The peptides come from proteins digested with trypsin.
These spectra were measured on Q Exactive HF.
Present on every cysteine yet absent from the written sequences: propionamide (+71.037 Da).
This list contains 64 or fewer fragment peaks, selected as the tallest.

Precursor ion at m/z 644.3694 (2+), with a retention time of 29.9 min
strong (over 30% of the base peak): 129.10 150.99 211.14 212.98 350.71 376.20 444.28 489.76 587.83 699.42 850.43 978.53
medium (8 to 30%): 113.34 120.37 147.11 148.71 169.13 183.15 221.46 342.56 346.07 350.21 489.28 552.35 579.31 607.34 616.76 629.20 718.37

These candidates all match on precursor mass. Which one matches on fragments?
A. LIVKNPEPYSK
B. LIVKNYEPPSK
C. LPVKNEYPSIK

C, peptide LPVKNEYPSIK.

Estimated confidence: firm, 99%
Identified fragments: 129.10 y1-H2O | 147.11 y1 | 183.15 a2 | 211.14 b2 | 444.28 y4 | 489.76 y8²⁺ | 552.35 b5 | 579.31 y10-NH3²⁺ | 587.83 y10²⁺ | 607.34 y5 | 718.37 y6-H2O | 850.43 y7 | 978.53 y8